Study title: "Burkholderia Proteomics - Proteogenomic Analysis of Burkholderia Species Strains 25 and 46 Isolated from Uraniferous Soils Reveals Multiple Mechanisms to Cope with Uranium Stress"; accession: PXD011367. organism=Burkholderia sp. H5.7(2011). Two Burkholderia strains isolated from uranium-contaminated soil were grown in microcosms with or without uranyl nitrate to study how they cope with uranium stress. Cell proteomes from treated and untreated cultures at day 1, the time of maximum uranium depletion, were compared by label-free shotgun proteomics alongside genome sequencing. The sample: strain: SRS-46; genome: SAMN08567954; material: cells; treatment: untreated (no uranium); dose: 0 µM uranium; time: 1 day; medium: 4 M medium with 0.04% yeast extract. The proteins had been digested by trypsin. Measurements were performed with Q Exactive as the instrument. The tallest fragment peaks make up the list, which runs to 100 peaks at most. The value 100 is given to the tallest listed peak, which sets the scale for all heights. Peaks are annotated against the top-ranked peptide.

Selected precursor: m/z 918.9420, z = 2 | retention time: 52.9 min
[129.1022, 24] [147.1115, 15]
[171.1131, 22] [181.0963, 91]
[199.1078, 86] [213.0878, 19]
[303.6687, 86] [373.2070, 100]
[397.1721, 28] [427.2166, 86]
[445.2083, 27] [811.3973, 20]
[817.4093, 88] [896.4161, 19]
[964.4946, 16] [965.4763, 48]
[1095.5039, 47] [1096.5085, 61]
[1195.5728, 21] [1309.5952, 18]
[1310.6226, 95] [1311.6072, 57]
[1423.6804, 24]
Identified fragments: 129.1022 -> y1-H2O, 147.1115 -> y1, 373.2070 -> y3, 397.1721 -> b4-H2O, 427.2166 -> internal-DPTI, 445.2083 -> internal-PFAE, 817.4093 -> y7, 964.4946 -> y8, 1095.5039 -> y9, 1096.5085 -> y9 M+1, 1309.5952 -> y11
Putative IDs:
#1 TDPTIDVMFPFAEPEK, very likely, 90%
Mods: none
Chemical formula: C84H125N17O27S
Precursor error: +2.3 ppm
Bond coverage: 6 of 15
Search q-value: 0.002
Protein: Isoleucine--tRNA ligase (ileS, A0A108D1I4)
Neutral mass: 1835.869 Da